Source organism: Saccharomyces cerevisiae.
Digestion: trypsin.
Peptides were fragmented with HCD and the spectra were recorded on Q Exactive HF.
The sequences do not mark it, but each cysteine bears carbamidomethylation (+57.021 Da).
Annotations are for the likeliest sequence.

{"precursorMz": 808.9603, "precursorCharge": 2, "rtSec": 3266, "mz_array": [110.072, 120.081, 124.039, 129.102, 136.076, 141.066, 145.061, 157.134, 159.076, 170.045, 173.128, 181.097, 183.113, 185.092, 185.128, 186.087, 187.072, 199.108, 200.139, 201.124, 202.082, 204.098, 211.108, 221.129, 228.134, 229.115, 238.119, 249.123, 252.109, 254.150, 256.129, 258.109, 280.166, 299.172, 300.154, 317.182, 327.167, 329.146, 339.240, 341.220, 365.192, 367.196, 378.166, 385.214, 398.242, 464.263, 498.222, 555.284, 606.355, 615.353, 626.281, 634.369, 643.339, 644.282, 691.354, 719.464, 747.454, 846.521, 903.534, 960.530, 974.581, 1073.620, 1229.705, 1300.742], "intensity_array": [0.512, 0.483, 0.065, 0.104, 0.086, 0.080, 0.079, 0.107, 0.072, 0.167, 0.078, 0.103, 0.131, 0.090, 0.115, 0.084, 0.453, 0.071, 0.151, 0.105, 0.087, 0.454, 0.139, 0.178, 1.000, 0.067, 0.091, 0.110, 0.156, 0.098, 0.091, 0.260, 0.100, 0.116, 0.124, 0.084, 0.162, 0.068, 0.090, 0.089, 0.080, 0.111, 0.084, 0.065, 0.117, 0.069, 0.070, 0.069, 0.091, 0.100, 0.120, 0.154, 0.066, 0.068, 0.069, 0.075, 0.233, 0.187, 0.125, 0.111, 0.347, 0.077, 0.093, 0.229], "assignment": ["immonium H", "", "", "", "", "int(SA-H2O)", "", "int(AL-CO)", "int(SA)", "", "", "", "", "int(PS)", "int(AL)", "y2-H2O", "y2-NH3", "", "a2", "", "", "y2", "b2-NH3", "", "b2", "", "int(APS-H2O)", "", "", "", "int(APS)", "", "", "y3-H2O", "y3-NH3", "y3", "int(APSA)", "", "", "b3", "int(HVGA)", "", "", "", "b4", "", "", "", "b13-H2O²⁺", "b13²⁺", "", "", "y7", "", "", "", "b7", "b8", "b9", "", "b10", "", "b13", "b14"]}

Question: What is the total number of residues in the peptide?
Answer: 17 residues.

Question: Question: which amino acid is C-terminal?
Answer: Alanine, symbol A.

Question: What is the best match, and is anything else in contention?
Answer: LNIGIVHVGAPSAALNA 0.99